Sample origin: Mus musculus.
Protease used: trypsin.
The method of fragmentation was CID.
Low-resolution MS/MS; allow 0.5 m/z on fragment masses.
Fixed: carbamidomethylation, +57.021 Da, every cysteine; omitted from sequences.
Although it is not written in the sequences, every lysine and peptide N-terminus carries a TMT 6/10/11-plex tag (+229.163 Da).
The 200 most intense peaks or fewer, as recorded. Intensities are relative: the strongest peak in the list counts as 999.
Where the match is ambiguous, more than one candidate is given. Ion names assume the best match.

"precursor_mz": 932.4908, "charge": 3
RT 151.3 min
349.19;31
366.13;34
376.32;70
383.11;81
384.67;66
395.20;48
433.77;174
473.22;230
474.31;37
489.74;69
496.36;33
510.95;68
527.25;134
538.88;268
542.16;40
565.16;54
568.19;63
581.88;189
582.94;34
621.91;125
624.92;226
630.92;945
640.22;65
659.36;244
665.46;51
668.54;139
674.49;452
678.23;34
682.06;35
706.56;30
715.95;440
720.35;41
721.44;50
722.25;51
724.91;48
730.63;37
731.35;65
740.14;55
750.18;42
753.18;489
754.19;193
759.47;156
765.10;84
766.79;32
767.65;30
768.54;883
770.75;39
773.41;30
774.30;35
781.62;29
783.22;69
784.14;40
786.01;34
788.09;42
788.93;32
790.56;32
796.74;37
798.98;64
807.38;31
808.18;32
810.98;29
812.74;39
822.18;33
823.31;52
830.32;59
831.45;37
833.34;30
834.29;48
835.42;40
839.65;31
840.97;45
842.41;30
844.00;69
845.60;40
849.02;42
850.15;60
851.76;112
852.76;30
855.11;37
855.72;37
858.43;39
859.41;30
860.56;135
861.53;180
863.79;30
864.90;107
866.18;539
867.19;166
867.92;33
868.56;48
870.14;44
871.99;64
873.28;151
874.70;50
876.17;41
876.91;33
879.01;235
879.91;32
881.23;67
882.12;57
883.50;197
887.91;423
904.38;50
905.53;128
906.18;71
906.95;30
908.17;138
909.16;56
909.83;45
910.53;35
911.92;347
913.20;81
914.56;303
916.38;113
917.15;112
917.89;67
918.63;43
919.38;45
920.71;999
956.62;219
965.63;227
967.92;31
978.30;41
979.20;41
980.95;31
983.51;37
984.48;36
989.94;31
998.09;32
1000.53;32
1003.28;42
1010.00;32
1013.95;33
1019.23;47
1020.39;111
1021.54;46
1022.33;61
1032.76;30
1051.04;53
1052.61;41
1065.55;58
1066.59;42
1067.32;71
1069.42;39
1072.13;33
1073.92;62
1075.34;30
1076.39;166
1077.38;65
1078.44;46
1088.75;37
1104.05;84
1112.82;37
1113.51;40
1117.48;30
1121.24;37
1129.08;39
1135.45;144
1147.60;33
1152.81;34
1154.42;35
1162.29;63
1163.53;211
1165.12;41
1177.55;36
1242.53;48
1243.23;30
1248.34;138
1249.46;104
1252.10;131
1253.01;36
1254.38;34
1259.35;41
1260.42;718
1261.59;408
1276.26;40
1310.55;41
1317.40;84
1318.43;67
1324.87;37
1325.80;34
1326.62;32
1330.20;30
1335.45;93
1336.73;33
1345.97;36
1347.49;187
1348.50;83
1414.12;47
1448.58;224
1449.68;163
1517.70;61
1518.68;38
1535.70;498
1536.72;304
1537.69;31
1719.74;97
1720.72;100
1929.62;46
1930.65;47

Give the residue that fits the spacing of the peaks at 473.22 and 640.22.
Delta = 167.00; match: serine (S) with phosphorylation (residue mass 167.00).

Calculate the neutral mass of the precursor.
Mass (neutral) 2794.451 Da, computed as (m/z − 1.00728) × 3.

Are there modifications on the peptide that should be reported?
Yes, record phosphorylation on S20.

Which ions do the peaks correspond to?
{"473.22": "y2 +PK", "640.22": "y3 +S[Phospho]", "866.18": "y5 +PE", "433.77": "y5 2+", "1076.39": "y7 +PL", "538.88": "y7 2+", "1163.53": "y8 +S", "1260.42": "y9 +P", "630.92": "y9 2+", "1347.49": "y10 +S", "674.49": "y10 2+", "527.25": "b3 +APE", "753.18": "b5 +PE", "1020.39": "b8 +PGL", "1135.45": "b9 +D", "1335.45": "b11 +LS", "668.54": "b11 2+", "1448.58": "b12 +L", "1535.70": "b13 +S", "768.54": "b13 2+", "1719.74": "b15 +PS", "860.56": "b15 2+", "965.63": "b17 2+ +PL", "542.16": "y3-H3PO4", "659.36": "b11-H2O 2+", "715.95": "b12-H2O 2+", "759.47": "b13-H2O 2+", "956.62": "b17-H2O 2+", "1248.34": "y21 2+ or b10", "474.31": "y2 isotope", "754.19": "b5 isotope", "867.19": "y5 isotope", "1021.54": "b8 isotope", "1077.38": "y7 isotope", "1261.59": "y9 isotope", "1348.50": "y10 isotope", "1449.68": "b12 isotope", "1536.72": "b13 isotope", "1720.72": "b15 isotope"}

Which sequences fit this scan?
* APEPEPGLDLSLSPSPLPES[Phospho]PK [high, 99%]

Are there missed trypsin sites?
No missed sites.

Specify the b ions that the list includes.
b3, b5, b8, b9, b11, b12, b13, b15 and b17.